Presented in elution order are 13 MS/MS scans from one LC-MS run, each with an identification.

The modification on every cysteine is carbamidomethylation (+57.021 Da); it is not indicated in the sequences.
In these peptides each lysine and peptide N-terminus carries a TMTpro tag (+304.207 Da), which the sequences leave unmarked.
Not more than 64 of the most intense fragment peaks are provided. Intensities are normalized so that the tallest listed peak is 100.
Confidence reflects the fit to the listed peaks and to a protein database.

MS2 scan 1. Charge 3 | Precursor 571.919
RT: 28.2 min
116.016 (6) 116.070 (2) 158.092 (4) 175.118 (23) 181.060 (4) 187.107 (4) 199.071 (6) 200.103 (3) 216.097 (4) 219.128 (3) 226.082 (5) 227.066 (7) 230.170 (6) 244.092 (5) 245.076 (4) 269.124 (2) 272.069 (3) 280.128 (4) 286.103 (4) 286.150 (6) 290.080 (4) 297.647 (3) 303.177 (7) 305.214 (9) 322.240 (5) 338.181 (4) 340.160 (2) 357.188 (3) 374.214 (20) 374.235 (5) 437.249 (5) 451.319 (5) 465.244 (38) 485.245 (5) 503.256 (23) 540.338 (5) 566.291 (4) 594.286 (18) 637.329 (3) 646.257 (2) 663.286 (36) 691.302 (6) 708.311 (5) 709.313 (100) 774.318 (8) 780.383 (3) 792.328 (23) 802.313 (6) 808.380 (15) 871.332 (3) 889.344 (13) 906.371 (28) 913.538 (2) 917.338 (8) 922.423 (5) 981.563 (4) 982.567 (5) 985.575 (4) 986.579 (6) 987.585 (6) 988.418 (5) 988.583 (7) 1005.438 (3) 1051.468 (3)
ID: CEDVNECEAQR
ID confidence: secure, 99%
Bonds covered: 10 of 10; Order not shown by the fragments: none
Peak annotations: 158.092: y1-NH3+ | 175.118: y1+ | 200.103: internal AQ | 216.097: internal NE-CO | 226.082: internal NE-H2O | 227.066: internal ED-H2O | 244.092: internal NE | 245.076: internal ED | 272.069: internal EC-H2O | 286.150: y2-NH3+ | 290.080: internal EC | 303.177: y2+ | 305.214: cleaved tag | 357.188: y3-NH3+ | 374.214: y3+ | 437.249: a1+ | 465.244: b1+ | 485.245: y4-H2O+ | 503.256: y4+ | 566.291: a2+ | 594.286: b2+ | 646.257: y5-NH3+ | 663.286: y5+ | 691.302: b3-H2O+ | 709.313: b3+ | 774.318: y6-H2O+ | 780.383: a4+ | 792.328: y6+ | 808.380: b4+ | 889.344: y7-NH3+ | 906.371: y7+ | 922.423: b5+ | 988.418: y8-NH3+ | 1005.438: y8+ | 1051.468: b6+

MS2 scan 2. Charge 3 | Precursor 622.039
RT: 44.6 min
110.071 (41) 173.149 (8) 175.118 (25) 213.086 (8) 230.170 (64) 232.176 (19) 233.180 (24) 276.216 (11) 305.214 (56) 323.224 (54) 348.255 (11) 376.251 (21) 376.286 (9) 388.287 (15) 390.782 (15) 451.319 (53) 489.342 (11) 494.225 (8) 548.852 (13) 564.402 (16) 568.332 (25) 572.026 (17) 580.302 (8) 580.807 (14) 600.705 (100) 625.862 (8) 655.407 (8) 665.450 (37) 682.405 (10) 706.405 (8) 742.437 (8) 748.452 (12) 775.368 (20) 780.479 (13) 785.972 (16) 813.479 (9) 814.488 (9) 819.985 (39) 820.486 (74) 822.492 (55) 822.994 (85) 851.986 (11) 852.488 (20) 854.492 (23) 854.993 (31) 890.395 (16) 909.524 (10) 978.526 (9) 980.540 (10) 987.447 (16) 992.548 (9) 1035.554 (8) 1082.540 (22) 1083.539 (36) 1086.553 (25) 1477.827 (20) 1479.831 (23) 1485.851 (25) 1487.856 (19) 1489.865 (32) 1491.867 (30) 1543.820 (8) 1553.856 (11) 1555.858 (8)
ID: AKM(ox)EDTLK
ID confidence: probable, 90%
Bonds covered: 6 of 7; Order not shown by the fragments: K2-M3
Peak annotations: 305.214: cleaved tag | 348.255: a1+ | 376.251: b1+ | 451.319: y1+ | 564.402: y2+ | 600.705: p-CH4SO+++ | 665.450: y3+ | 780.479: y4+ | 909.524: y5+

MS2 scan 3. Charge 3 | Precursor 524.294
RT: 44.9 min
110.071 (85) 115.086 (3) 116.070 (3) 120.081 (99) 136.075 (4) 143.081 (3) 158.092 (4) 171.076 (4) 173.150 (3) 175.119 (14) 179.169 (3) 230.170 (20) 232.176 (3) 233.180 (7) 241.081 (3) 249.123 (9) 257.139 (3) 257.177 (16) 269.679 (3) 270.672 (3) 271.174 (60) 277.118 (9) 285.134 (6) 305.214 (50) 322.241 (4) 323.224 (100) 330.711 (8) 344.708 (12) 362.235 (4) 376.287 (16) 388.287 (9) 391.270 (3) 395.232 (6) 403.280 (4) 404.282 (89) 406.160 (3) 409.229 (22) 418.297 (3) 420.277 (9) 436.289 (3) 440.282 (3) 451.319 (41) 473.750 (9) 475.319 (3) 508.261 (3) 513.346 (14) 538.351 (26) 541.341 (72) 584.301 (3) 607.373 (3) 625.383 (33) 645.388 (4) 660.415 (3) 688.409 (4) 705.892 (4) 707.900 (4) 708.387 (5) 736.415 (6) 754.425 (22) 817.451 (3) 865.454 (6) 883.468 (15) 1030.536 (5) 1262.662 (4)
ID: VHFEESSK
ID confidence: secure, 99%
Bonds covered: 7 of 7; Order not shown by the fragments: none
Peak annotations: 110.071: imm(H) | 120.081: imm(F) | 249.123: internal FE-CO | 257.139: internal HF-CO | 269.679: y2++ | 271.174: b2++ | 277.118: internal FE | 285.134: internal HF | 305.214: cleaved tag | 344.708: b3++ | 376.287: a1+ | 404.282: b1+ | 406.160: internal FEE | 409.229: b4++ | 451.319: y1+ | 473.750: b5++ | 508.261: b6-H2O++ | 513.346: a2+ | 538.351: y2+ | 541.341: b2+ | 584.301: y7++ | 607.373: y3-H2O+ | 625.383: y3+ | 660.415: a3+ | 688.409: b3+ | 736.415: y4-H2O+ | 754.425: y4+ | 817.451: b4+ | 865.454: y5-H2O+ | 883.468: y5+ | 1030.536: y6+

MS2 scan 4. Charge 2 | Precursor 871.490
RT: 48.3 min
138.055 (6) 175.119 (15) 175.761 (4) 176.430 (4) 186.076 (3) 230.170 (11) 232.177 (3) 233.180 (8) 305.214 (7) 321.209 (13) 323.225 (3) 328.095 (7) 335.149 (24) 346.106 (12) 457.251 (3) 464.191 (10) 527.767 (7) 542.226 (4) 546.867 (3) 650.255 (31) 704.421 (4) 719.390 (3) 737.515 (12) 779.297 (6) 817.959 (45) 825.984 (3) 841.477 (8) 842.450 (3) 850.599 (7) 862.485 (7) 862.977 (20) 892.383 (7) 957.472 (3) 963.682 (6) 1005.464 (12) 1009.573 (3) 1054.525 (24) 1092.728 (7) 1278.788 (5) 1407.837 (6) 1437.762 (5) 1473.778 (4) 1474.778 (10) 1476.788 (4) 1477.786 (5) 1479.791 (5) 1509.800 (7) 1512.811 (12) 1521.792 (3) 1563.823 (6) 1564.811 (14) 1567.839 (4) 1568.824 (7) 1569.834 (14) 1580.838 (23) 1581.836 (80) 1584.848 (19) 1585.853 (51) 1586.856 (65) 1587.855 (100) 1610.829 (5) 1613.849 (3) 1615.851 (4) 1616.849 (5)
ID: KLLEGEECR
ID confidence: secure, 99%
Bonds covered: 7 of 8; Order not shown by the fragments: G5-E6
Peak annotations: 175.119: y1+ | 305.214: cleaved tag | 335.149: y2+ | 464.191: y3+ | 546.867: b4++ | 650.255: y5+ | 704.421: b7++ | 737.515: b1+ | 779.297: y6+ | 850.599: b2+ | 862.485: p-H2O++ | 862.977: p-NH3++ | 892.383: y7+ | 963.682: b3+ | 1005.464: y8+ | 1092.728: b4+ | 1278.788: b6+ | 1407.837: b7+

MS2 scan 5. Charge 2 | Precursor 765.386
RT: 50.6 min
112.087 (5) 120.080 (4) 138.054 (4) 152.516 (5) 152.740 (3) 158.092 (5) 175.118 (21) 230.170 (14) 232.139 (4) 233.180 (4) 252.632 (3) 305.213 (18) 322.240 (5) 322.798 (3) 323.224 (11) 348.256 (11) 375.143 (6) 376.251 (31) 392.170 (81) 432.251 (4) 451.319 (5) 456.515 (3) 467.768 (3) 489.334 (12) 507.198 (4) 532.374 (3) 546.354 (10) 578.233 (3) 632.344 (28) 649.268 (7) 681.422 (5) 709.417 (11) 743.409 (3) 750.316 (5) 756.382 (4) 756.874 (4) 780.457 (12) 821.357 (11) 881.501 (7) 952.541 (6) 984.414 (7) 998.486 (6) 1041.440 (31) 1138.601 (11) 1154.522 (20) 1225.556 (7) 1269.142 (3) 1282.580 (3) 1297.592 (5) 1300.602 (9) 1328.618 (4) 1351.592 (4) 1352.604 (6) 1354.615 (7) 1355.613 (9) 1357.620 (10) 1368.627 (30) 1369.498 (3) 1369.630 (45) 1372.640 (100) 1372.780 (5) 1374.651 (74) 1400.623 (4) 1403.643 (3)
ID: AIGYATAADCGR
ID confidence: secure, 99%
Bonds covered: 11 of 11; Order not shown by the fragments: none
Peak annotations: 112.087: imm(R-NH3) | 158.092: y1-NH3+ | 175.118: y1+ | 232.139: y2+ | 305.213: cleaved tag | 348.256: a1+ | 375.143: y3-NH3+ | 376.251: b1+ | 392.170: y3+ | 489.334: b2+ | 507.198: y4+ | 546.354: b3+ | 578.233: y5+ | 649.268: y6+ | 681.422: a4+ | 709.417: b4+ | 750.316: y7+ | 756.382: p-H2O++ | 756.874: p-NH3++ | 780.457: b5+ | 821.357: y8+ | 881.501: b6+ | 952.541: b7+ | 984.414: y9+ | 1041.440: y10+ | 1138.601: b9+ | 1154.522: y11+

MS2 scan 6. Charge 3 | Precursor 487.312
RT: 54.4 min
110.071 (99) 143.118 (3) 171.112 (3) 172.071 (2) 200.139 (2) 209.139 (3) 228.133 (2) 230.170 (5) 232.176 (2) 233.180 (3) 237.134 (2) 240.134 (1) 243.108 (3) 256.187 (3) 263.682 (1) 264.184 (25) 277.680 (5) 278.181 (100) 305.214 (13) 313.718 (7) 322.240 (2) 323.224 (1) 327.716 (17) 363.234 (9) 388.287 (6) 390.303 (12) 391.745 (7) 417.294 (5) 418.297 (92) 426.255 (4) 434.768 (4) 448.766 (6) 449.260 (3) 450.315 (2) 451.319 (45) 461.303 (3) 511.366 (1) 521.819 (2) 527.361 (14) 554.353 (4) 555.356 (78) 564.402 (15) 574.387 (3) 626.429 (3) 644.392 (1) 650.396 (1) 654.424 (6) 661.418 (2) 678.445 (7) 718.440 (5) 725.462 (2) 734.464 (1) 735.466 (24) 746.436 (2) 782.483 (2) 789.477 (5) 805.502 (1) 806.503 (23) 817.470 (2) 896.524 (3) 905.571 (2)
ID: LHVAGNLK
ID confidence: secure, 99%
Bonds covered: 7 of 7; Order not shown by the fragments: none
Peak annotations: 110.071: imm(H) | 143.118: internal VA-CO | 171.112: internal VA | 172.071: internal GN | 200.139: internal NL-CO | 209.139: internal HV-CO | 228.133: internal NL | 237.134: internal HV | 243.108: internal AGN | 278.181: b2++ | 305.214: cleaved tag | 327.716: b3++ | 363.234: b4++ | 390.303: a1+ | 391.745: b5++ | 418.297: b1+ | 448.766: b6++ | 451.319: y1+ | 521.819: y7++ | 527.361: a2+ | 555.356: b2+ | 564.402: y2+ | 626.429: a3+ | 654.424: b3+ | 661.418: y3-NH3+ | 678.445: y3+ | 718.440: y4-NH3+ | 725.462: b4+ | 735.466: y4+ | 782.483: b5+ | 789.477: y5-NH3+ | 806.503: y5+ | 896.524: b6+ | 905.571: y6+

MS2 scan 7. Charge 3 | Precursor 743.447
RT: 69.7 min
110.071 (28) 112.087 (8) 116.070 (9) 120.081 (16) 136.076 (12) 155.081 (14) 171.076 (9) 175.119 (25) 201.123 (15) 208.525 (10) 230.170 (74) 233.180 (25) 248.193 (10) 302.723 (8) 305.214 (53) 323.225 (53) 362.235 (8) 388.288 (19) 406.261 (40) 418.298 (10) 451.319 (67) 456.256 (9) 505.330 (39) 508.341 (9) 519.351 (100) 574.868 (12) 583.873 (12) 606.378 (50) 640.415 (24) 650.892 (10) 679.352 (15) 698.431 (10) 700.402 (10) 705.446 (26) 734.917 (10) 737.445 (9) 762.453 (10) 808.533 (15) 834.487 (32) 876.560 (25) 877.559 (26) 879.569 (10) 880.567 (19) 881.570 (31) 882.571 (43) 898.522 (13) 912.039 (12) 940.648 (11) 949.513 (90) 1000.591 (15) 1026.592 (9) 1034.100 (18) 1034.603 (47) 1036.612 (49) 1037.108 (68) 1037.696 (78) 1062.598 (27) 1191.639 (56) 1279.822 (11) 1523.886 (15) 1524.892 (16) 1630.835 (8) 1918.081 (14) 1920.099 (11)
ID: TVTVEDLEPGKK
ID confidence: secure, 99%
Bonds covered: 10 of 11; Order not shown by the fragments: G10-K11
Peak annotations: 155.081: internal PG | 201.123: internal VT | 305.214: cleaved tag | 406.261: b1+ | 451.319: y1+ | 505.330: b2+ | 519.351: y4++ | 574.868: y5-H2O++ | 583.873: y5++ | 606.378: b3+ | 640.415: y6++ | 705.446: b4+ | 737.445: p-H2O+++ | 762.453: y8++ | 834.487: b5+ | 912.039: y11++ | 940.648: y3+ | 949.513: b6+ | 1034.603: a7+ | 1037.696: y4+ | 1062.598: b7+ | 1191.639: b8+ | 1279.822: y6+ | 1523.886: y8+ | 1524.892: y8+ 13C

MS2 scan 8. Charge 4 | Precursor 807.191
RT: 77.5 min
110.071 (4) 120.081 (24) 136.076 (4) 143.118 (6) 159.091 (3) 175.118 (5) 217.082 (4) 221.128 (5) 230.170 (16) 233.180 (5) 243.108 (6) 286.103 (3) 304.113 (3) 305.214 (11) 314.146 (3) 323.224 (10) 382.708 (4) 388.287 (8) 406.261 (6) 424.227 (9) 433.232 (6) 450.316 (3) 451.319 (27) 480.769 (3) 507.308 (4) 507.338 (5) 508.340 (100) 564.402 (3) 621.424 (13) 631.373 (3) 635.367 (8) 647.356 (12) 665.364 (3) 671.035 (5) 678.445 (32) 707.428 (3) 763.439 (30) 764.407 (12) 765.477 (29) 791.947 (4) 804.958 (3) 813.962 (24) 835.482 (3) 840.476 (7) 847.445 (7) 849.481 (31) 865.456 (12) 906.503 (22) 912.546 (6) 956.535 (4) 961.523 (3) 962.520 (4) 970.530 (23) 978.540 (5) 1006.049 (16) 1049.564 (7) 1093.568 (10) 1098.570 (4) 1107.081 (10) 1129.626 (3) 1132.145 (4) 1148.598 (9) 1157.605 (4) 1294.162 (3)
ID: TTQETIDKTANQASDTFSGIGK
ID confidence: secure, 99%
Bonds covered: 21 of 21; Order not shown by the fragments: none
Peak annotations: 120.081: imm(F) | 217.082: internal DT | 243.108: internal NQ | 286.103: internal SDT-H2O | 304.113: internal SDT | 305.214: cleaved tag | 314.146: internal ANQ | 406.261: b1+ | 451.319: y1+ | 507.308: b2+ | 508.340: y2+ | 621.424: y3+ | 635.367: b3+ | 678.445: y4+ | 763.439: b8++ | 764.407: b4+ | 765.477: y5+ | 804.958: b9-H2O++ | 813.962: b9++ | 840.476: b10-H2O++ | 847.445: b5-H2O+ | 849.481: b10++ | 865.456: b5+ | 906.503: b11++ | 912.546: y6+ | 961.523: b6-NH3+ | 970.530: b12++ | 978.540: b6+ | 1006.049: b13++ | 1049.564: b14++ | 1093.568: b7+ | 1098.570: b15-NH3++ | 1107.081: b15++ | 1148.598: b16-H2O++ | 1157.605: b16++ | 1294.162: b19-H2O++

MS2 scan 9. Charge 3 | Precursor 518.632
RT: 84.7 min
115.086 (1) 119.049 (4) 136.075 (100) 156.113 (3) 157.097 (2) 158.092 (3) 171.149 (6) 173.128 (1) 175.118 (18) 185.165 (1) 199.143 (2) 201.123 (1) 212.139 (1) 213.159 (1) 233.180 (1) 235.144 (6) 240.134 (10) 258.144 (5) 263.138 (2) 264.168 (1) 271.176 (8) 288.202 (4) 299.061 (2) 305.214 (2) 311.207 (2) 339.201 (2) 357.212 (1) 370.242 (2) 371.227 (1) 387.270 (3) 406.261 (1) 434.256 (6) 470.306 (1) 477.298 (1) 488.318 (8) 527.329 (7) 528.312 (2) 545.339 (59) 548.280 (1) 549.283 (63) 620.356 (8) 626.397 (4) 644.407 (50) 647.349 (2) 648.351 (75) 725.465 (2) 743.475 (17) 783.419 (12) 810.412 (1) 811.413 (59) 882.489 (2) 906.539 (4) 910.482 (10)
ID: EDVYVVGTVLR
ID confidence: secure, 99%
Bonds covered: 10 of 10; Order not shown by the fragments: none
Peak annotations: 136.075: imm(Y) | 157.097: internal VG | 158.092: y1-NH3+ | 171.149: internal VV-CO | 173.128: internal TV-CO | 175.118: y1+ | 185.165: internal VL-CO | 199.143: internal VV | 201.123: internal TV | 213.159: internal VL | 235.144: internal VY-CO | 240.134: internal VGT-H2O | 258.144: internal VGT | 263.138: internal VY | 264.168: y5-H2O++ | 271.176: y2-NH3+ | 288.202: y2+ | 305.214: cleaved tag | 357.212: internal VVGT | 370.242: y3-NH3+ | 371.227: internal GTVL | 387.270: y3+ | 406.261: a1+ | 434.256: b1+ | 470.306: y4-H2O+ | 488.318: y4+ | 527.329: y5-H2O+ | 528.312: y5-NH3+ | 545.339: y5+ | 549.283: b2+ | 620.356: a3+ | 626.397: y6-H2O+ | 644.407: y6+ | 648.351: b3+ | 725.465: y7-H2O+ | 743.475: y7+ | 783.419: a4+ | 811.413: b4+ | 882.489: a5+ | 906.539: y8+ | 910.482: b5+

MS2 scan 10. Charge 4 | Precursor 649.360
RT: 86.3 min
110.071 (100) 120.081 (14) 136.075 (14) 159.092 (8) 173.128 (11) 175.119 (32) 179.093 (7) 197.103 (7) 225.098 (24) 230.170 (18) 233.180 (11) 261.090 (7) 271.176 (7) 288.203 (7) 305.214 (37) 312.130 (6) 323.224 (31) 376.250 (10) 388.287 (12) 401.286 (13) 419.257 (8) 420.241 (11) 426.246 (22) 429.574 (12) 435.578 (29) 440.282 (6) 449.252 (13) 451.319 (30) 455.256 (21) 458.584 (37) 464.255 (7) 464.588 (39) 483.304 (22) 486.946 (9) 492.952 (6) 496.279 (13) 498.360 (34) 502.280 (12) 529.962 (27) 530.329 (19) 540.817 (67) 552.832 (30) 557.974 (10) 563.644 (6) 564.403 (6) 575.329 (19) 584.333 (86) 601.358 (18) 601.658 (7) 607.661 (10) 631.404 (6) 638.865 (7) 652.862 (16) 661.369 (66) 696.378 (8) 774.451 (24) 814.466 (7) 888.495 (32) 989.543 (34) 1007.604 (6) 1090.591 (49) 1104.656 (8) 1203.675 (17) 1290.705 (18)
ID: NNKDSHSLTTNIMEILR
ID confidence: secure, 99%
Bonds covered: 15 of 16; Order not shown by the fragments: N2-K3
Peak annotations: 110.071: imm(H) | 175.119: y1+ | 197.103: internal SH-CO | 225.098: internal SH | 261.090: internal ME | 271.176: y2-NH3+ | 288.203: y2+ | 305.214: cleaved tag | 312.130: internal SHS | 401.286: y3+ | 419.257: b1+ | 435.578: b6+++ | 464.588: b7+++ | 483.304: b3++ | 502.280: b8+++ | 530.329: y4+ | 540.817: b4++ | 575.329: b5-H2O++ | 584.333: b5++ | 607.661: b11+++ | 652.862: b6++ | 661.369: y5+ | 696.378: b7++ | 774.451: y6+ | 888.495: y7+ | 989.543: y8+ | 1090.591: y9+ | 1203.675: y10+ | 1290.705: y11+

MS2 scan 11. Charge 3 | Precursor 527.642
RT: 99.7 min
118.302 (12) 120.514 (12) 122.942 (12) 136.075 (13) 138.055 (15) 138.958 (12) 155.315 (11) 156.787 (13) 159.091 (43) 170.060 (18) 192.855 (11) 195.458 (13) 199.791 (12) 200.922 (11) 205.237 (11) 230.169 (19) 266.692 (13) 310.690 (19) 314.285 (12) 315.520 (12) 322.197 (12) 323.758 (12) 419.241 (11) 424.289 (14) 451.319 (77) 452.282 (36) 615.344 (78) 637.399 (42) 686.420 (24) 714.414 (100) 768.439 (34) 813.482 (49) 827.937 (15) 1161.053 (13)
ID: FYVVMWK
ID confidence: secure, 98%
Bonds covered: 6 of 6; Order not shown by the fragments: none
Peak annotations: 136.075: imm(Y) | 159.091: imm(W) | 310.690: y2-NH3++ | 424.289: a1+ | 451.319: y1+ | 452.282: b1+ | 615.344: b2+ | 637.399: y2+ | 686.420: a3+ | 714.414: b3+ | 768.439: y3+ | 813.482: b4+

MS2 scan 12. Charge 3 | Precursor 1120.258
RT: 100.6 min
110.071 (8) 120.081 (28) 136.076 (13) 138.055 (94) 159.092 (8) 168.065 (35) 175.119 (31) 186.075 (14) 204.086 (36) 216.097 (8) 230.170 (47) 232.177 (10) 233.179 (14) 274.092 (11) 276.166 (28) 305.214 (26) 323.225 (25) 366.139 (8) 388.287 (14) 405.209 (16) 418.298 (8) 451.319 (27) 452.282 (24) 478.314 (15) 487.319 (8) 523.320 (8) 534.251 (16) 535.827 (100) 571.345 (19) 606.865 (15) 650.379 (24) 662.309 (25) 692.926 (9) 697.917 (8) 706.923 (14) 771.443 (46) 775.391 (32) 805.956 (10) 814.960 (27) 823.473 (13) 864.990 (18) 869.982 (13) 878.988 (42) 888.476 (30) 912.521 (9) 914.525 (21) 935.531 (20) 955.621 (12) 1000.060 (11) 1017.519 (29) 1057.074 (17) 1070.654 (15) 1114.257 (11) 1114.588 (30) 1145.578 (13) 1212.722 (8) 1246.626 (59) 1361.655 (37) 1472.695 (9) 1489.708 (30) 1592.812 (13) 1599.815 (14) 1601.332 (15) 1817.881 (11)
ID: FAKDAASLESQLQDTQELLQEETR
ID confidence: secure, 99%
Bonds covered: 23 of 23; Order not shown by the fragments: none
Peak annotations: 120.081: imm(F) | 175.119: y1+ | 216.097: internal SQ | 276.166: y2+ | 305.214: cleaved tag | 405.209: y3+ | 452.282: b1+ | 478.314: b3++ | 523.320: b2+ | 534.251: y4+ | 535.827: b4++ | 571.345: b5++ | 606.865: b6++ | 650.379: b7++ | 662.309: y5+ | 697.917: b8-H2O++ | 706.923: b8++ | 771.443: b9++ | 775.391: y6+ | 805.956: b10-H2O++ | 814.960: b10++ | 869.982: b11-H2O++ | 878.988: b11++ | 888.476: y7+ | 935.531: b12++ | 955.621: b3+ | 1017.519: y8+ | 1057.074: b14++ | 1070.654: b4+ | 1114.257: p-H2O+++ | 1114.588: p-NH3+++ | 1145.578: y9+ | 1212.722: b6+ | 1246.626: y10+ | 1361.655: y11+ | 1472.695: y12-NH3+ | 1489.708: y12+ | 1817.881: y15+

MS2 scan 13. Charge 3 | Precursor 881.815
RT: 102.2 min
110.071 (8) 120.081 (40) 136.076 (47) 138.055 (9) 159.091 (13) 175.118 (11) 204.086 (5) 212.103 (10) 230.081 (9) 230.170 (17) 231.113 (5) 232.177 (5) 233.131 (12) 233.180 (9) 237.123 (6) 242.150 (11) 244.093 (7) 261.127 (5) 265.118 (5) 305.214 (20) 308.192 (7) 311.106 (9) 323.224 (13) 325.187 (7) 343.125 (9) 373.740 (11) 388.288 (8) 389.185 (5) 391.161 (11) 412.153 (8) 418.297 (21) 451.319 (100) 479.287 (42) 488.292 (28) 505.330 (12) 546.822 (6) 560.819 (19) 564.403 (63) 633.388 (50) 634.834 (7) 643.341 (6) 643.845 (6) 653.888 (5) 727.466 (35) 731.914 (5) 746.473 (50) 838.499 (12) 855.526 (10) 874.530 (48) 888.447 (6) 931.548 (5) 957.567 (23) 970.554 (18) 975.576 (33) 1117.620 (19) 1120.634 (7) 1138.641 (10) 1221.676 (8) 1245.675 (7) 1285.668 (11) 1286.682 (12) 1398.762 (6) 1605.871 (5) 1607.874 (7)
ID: LSQLQTYM(ox)IQFDQYIK
ID confidence: secure, 99%
Bonds covered: 15 of 15; Order not shown by the fragments: none
Peak annotations: 120.081: imm(F) | 136.076: imm(Y) | 233.131: internal M(ox)I-CO | 237.123: internal TY-CO | 242.150: internal QL | 244.093: internal DQ | 261.127: internal M(ox)I | 265.118: internal TY | 305.214: cleaved tag | 311.106: internal YM(ox) | 389.185: internal M(ox)IQ | 391.161: internal QFD | 412.153: internal TYM(ox) | 418.297: b1+ | 451.319: y1+ | 505.330: b2+ | 564.403: y2+ | 633.388: b3+ | 727.466: y3+ | 746.473: b4+ | 838.499: y4-NH3+ | 855.526: y4+ | 874.530: b5+ | 957.567: b6-H2O+ | 970.554: y5+ | 975.576: b6+ | 1117.620: y6+ | 1120.634: b7-H2O+ | 1138.641: b7+ | 1221.676: b8-CH4SO+ | 1245.675: y7+ | 1285.668: b8+ | 1286.682: b8+ 13C | 1398.762: b9+

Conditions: The sample originates from Homo sapiens. Protease for the digest: trypsin. Fragmentation: HCD; instrument: Orbitrap Exploris 480.